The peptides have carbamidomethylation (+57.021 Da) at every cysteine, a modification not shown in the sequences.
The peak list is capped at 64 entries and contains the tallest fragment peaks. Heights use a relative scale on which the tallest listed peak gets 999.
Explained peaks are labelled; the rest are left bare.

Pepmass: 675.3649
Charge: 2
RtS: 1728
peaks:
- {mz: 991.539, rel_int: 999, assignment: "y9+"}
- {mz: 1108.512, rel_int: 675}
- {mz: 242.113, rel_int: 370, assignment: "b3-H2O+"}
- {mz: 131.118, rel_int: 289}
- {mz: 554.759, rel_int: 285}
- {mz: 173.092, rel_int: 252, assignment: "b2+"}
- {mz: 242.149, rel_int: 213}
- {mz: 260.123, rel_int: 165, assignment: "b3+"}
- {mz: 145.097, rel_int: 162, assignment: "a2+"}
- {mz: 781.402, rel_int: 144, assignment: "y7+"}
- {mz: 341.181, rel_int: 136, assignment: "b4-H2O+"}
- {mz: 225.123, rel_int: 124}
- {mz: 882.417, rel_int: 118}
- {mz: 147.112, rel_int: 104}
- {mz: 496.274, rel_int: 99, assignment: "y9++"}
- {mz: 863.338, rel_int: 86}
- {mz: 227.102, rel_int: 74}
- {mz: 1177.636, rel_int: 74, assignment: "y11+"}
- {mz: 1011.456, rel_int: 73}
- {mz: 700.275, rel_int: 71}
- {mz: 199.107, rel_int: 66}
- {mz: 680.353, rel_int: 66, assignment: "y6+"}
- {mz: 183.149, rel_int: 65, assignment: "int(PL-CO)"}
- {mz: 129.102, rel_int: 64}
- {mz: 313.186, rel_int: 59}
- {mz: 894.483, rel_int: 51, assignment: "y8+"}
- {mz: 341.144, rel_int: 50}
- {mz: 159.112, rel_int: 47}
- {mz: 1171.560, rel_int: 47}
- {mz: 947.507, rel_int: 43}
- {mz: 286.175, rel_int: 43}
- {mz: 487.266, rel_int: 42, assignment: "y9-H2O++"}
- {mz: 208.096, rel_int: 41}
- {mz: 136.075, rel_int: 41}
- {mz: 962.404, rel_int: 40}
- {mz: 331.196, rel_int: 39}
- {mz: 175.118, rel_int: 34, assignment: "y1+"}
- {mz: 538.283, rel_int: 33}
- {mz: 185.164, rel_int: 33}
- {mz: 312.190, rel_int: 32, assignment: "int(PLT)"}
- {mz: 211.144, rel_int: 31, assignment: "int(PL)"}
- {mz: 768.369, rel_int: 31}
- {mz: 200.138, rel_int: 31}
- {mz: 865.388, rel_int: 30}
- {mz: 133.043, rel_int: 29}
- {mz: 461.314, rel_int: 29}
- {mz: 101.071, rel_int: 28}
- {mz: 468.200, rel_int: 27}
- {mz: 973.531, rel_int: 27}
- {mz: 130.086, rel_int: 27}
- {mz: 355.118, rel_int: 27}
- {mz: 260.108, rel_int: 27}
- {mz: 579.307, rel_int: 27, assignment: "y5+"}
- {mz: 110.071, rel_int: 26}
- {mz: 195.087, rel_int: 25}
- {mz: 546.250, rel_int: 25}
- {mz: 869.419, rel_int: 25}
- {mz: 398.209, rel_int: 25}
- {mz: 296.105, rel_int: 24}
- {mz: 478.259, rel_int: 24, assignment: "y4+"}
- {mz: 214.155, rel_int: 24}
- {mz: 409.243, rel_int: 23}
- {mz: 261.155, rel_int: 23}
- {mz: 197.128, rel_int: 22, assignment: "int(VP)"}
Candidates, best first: {"TASVPLTTTTTTR": 0.99}
Molecular formula: C56H100N16O22 | Theoretical neutral mass: 1348.7198 Da | Error: -3.4 ppm | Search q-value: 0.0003 | Order not shown by the fragments: T1-A2

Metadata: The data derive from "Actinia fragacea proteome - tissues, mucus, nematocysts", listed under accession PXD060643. Sample origin: Actinia fragacea. Sample details: material: nematocysts; extract: SDT buffer protein extract, trypsin digest. Enzyme used for proteolysis: trypsin. MS instrument: Q Exactive HF.